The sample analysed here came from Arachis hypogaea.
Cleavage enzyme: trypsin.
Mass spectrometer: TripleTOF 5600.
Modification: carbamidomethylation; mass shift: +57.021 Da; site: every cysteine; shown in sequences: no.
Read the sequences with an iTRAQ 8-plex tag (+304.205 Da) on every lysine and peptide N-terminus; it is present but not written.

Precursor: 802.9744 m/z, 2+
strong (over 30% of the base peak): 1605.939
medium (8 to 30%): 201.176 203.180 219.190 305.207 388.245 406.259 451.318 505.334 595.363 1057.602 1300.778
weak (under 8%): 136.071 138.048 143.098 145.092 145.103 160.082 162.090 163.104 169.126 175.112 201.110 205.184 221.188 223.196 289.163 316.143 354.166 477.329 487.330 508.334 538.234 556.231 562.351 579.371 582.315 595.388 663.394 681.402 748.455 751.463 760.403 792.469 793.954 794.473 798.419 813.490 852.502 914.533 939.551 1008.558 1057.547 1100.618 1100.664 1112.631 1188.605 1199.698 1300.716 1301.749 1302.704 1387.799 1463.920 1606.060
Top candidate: TVWTFSQK
Assignment confidence: 99%
Modified residues: only the fixed ones
Error: +9.9 ppm
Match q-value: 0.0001
Measured neutral mass: 1603.934 Da
Ion assignments: 406.259 = b1, 451.318 = y1, 477.329 = a2, 487.330 = b2-H2O, 505.334 = b2, 562.351 = y2-NH3, 579.371 = y2, 792.469 = b4, 793.954 = p-H2O(2+), 794.473 = p-NH3(2+), 813.490 = y4, 914.533 = y5, 939.551 = b5, 1008.558 = b6-H2O, 1100.618 = y6, 1199.698 = y7